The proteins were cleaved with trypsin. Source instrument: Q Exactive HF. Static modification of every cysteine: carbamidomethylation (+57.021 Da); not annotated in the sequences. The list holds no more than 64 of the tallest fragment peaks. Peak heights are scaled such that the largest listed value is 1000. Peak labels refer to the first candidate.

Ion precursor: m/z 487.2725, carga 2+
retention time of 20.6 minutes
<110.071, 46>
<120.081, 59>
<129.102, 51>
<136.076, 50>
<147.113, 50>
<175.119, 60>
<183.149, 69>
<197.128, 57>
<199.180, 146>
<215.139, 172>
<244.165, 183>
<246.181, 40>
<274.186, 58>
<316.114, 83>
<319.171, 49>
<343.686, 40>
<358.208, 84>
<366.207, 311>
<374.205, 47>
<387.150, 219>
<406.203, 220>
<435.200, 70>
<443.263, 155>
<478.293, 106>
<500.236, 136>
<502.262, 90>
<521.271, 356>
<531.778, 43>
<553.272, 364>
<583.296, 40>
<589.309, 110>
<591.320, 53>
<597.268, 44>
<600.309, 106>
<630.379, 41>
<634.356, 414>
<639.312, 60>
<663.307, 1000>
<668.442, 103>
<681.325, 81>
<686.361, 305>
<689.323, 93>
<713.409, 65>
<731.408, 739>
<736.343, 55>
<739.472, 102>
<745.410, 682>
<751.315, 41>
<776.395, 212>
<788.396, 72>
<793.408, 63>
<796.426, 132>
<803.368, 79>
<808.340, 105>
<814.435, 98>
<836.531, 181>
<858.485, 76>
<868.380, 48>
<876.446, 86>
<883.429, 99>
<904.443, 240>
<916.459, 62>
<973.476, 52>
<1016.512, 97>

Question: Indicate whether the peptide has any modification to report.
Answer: No, there is none to report.

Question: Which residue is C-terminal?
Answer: K (lysine).

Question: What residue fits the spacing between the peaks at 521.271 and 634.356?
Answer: With a residue mass of 113.084, leucine or isoleucine (L/I) matches the gap of 113.085.

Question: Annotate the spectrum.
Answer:
- y1, 147.113
- y2, 244.165
- y3, 358.208
- y4, 521.271
- y5, 634.356
- y6, 731.408
- y6^2+, 366.207
- y1-18, 129.102
- a2, 215.139
- int(PLY), 374.205
- imm. Y, 136.076

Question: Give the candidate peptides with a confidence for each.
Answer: ELPLYNPK
Confidence: secure, 99%
Probably co-isolated: YRDIDLQFSGSR, charge 3, m/z 486.24; its peaks: y1 175.119, y3 319.171, y4 406.203, b3 435.200, y5 553.272, b5 663.307, b6 776.395